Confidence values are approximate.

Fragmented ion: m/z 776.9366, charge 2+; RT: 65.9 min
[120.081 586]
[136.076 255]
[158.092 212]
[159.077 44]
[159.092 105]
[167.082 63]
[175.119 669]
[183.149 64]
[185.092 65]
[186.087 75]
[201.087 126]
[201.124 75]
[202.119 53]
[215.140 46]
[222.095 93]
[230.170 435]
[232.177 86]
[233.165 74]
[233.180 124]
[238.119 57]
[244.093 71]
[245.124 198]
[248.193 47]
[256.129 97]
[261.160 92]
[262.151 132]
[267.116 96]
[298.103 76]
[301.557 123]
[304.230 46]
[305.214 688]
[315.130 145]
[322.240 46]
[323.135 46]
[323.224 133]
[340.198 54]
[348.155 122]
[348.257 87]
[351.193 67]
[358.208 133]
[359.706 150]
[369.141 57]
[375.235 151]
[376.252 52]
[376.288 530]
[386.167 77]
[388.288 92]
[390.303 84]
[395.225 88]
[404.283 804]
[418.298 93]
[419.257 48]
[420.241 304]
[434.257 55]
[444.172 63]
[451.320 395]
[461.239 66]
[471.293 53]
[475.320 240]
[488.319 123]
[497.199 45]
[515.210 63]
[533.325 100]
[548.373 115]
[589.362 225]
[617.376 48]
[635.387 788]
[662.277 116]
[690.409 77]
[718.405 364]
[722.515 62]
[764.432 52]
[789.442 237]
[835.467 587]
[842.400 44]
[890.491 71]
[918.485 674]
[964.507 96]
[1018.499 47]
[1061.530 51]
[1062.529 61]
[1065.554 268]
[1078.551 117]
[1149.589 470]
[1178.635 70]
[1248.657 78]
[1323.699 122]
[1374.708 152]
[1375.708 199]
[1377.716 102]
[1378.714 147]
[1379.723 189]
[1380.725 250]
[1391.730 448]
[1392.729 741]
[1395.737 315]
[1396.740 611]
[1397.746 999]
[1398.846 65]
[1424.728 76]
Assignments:
175.119	y1
262.151	y2
375.235	y3
488.319	y4
635.387	y5
764.432	y6
835.467	y7
964.507	y8
1078.551	y9
1149.589	y10
404.283	b1
475.320	b2
589.362	b3
718.405	b4
789.442	b5
918.485	b6
1065.554	b7
1178.635	b8
158.092	y1-NH3
245.124	y2-NH3
358.208	y3-NH3
471.293	y4-NH3
617.376	y5-H2O
1061.530	y9-NH3
376.288	a1
690.409	a4
890.491	a6
186.087	int. AN
201.087	int. EA
201.124	int. LS
233.165	int. FI-CO
244.093	int. NE
261.160	int. FI
315.130	int. ANE
348.155	int. AEF
386.167	int. ANEA
444.172	int. NEAE
461.239	int. AEFI
120.081	imm. F
305.214	tag ion
1062.529	y9-NH3 isotope
Peptide matches:
1. (tmtpro)-VANEAEFILSR | 0.99
PTMs: a TMTpro tag on the N-terminus
Formula: C63[13C]7H114N16[15N]2O21
Precursor error: +0.3 ppm
Intensity explained: 52%
Bonds covered: 10 of 10
Protein's organism: Rattus norvegicus
Residues the ladder does not order: none

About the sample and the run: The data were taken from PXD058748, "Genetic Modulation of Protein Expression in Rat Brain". Sample source (organism): Rattus norvegicus. Recorded for this sample: material: whole brain. Proteolytic enzyme: trypsin. Fragmentation was carried out by HCD, with Orbitrap Fusion as the instrument.